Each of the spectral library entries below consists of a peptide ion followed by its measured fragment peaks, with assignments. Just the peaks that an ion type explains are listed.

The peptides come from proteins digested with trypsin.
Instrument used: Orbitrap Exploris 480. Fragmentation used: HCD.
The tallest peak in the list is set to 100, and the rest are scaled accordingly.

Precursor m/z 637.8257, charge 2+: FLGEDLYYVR
peak 120.081 I=100 imm F
peak 136.076 I=14 imm Y
peak 175.119 I=16 y1+
peak 233.165 I=54 a2+
peak 261.160 I=13 b2+
peak 300.155 I=11 LGE internal
peak 318.182 I=5 b3+
peak 437.251 I=6 y3+
peak 600.312 I=12 y4+
peak 713.398 I=22 y5+
peak 828.425 I=18 y6+
peak 957.467 I=6 y7+
peak 1014.487 I=62 y8+
peak 1127.573 I=11 y9+
Confidence: 99%